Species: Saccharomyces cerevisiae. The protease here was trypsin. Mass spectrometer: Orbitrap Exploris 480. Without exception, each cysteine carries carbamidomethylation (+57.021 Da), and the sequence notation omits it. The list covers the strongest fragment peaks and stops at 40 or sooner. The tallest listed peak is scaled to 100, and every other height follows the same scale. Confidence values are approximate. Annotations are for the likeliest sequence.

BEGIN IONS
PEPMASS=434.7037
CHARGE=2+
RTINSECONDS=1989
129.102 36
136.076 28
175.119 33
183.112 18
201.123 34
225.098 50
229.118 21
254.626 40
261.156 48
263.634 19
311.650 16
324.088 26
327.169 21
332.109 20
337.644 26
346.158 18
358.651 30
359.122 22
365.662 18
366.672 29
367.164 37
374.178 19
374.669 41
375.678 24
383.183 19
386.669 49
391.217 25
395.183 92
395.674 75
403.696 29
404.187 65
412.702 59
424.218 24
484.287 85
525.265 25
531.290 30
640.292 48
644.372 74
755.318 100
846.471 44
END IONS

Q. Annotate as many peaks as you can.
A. {"129.102": "y1-18", "136.076": "immonium Y", "201.123": "a2", "229.118": "b2", "254.626": "y4-17^2", "261.156": "y2", "332.109": "internal DDT", "424.218": "y3", "525.265": "y4", "640.292": "y5", "755.318": "y6"}

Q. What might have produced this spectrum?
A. LDDTYNK
Confidence: strong

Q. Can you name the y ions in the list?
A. y2, y3, y4, y5 and y6.

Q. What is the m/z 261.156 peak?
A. You are looking at y2 at m/z 261.156, which corresponds to the last 2 residues (NK), charge 1+.

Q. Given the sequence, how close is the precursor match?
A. Theoretical m/z 434.7060; mass error -5.3 ppm.

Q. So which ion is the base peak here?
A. m/z 755.318 is identified as y6, representing the last 6 residues (DDTYNK), charge 1+.